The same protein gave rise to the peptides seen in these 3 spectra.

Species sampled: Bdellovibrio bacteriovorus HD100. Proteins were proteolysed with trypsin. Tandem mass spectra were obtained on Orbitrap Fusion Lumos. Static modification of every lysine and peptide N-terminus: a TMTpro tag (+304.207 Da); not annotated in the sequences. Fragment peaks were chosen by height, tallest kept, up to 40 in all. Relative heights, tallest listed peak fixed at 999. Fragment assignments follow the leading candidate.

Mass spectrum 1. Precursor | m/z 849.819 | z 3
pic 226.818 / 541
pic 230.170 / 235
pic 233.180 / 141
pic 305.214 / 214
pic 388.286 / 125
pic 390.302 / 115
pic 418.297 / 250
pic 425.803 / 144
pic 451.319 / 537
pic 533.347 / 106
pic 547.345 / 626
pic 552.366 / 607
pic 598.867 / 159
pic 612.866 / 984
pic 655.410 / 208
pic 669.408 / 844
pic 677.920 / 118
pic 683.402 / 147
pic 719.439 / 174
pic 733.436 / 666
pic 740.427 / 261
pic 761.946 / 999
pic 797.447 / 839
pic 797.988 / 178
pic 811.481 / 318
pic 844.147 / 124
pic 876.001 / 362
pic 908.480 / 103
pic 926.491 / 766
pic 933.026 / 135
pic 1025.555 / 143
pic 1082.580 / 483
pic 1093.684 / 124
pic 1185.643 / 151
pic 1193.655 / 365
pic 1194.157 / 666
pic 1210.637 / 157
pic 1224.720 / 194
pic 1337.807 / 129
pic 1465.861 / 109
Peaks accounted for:
451.319,y1 +K
552.366,y2 +T
683.402,y3 +M
740.427,y4 +G
797.447,y5 +G
926.491,y6 +E
1025.555,y7 +V
1082.580,y8 +G
1210.637,y9 +Q
418.297,b1 +I
425.803,b2++ +K
1093.684,b4 +NE
547.345,b4++
1224.720,b5 +M
612.866,b5++
1337.807,b6 +L
669.408,b6++
1465.861,b7 +Q
733.436,b7++
761.946,b8++ +G
811.481,b9++ +V
876.001,b10++ +E
933.026,b12++ +GG
908.480,y6-H2O
390.302,a1
844.147,precursor-NH3+++
305.214,intact tag
Match: IKNEMLQGVEGGMTK
P(correct): 99%

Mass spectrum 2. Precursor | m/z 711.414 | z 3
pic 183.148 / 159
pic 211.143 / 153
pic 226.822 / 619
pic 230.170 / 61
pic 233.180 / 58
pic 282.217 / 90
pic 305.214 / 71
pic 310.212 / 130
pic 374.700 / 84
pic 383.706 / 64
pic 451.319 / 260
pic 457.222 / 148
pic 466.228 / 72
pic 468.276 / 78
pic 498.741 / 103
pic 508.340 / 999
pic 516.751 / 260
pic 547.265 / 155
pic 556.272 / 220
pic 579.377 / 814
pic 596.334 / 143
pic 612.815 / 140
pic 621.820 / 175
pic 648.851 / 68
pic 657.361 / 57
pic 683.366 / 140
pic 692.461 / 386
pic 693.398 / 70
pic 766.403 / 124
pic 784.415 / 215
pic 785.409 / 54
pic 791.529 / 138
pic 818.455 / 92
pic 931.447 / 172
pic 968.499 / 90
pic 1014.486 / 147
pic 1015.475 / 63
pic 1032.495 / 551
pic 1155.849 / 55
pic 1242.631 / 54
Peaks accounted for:
451.319,y1 +K
508.340,y2 +G
579.377,y3 +A
692.461,y4 +I
791.529,y5 +V
468.276,b1 +Y
596.334,b2 +Q
683.366,b3 +S
784.415,b4 +T
931.447,b5 +M[Oxidation]
1032.495,b6 +T
1242.631,b8 +PL
766.403,b4-H2O
968.499,b6-CH4SO
1014.486,b6-H2O
1015.475,b6-NH3
183.148,int. PL-CO
211.143,int. PL
310.212,int. PLV
305.214,intact tag
Match: YQSTM[Oxidation]TPLVVIAGK
P(correct): 99%

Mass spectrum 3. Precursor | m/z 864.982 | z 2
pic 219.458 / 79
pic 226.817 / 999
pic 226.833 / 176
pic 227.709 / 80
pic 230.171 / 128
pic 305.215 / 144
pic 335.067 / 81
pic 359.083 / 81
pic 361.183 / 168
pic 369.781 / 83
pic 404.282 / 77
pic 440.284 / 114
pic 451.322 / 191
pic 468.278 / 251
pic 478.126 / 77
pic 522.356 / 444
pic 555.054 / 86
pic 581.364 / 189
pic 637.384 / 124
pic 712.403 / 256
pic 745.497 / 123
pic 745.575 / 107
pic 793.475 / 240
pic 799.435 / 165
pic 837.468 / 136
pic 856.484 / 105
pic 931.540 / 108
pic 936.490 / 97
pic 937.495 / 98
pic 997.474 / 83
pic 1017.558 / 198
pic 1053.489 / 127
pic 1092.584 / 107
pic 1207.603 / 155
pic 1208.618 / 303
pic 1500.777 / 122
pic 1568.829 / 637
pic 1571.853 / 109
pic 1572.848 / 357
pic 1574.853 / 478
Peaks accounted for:
451.322,y1 +K
522.356,y2 +A
637.384,y3 +D
793.475,y5 +GV
1017.558,y7 +SH
468.278,b1 +Y
581.364,b2 +L
712.403,b3 +M
799.435,b4 +S
936.490,b5 +H
1092.584,b7 +GV
1207.603,b8 +D
440.284,a1
305.215,intact tag
937.495,b5 M+1
Match: YLMSHGVDAK
P(correct): 99%

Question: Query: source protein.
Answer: Aconitate hydratase (acnA, Q6MIH9).

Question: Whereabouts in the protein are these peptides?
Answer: YLMSHGVDAK (695-704), IKNEMLQGVEGGMTK (729-743), YQSTMTPLVVIAGK (760-773).

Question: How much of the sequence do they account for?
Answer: The peptides include 39 of the 894 residues of the protein (4%).